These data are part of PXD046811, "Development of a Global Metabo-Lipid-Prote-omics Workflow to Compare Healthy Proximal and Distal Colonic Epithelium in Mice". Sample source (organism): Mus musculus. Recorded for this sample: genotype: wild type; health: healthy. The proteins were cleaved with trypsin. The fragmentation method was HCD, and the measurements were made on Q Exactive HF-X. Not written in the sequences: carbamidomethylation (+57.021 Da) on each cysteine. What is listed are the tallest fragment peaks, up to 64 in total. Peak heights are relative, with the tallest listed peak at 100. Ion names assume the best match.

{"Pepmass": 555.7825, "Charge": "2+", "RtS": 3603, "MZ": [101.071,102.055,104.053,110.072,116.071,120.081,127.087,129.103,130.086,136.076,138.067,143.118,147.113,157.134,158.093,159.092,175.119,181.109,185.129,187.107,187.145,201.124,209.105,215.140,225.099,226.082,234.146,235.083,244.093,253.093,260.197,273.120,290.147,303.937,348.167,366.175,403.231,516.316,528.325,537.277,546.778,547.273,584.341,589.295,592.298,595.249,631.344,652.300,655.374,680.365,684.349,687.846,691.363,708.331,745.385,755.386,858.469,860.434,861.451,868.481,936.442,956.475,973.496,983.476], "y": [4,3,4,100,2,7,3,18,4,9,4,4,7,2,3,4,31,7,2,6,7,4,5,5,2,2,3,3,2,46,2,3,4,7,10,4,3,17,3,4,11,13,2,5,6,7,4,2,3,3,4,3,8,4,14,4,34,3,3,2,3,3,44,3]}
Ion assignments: 110.07 (imm. H), 158.09 (y1-NH3), 175.12 (y1), 225.10 (a2), 235.08 (b2-H2O), 253.09 (b2), 273.12 (y2-NH3), 290.15 (y2), 348.17 (b3-H2O), 366.18 (b3), 403.23 (y3), 516.32 (y4), 546.78 (prec-H2O++), 547.27 (prec-NH3++), 595.25 (b5), 631.34 (y5), 708.33 (b6), 745.39 (y6), 858.47 (y7), 936.44 (b8), 956.48 (y8-NH3), 973.50 (y8)
Matches:
- HDLNDLIDR - 0.99
Modifications: none
Formula: C46H75N15O17
Bonds covered: 8 of 8
Protein: Threonine synthase-like 2 (Thnsl2, Q80W22)
Location: 71-79
Taxon: Mus musculus
Neutral mass: 1109.550 Da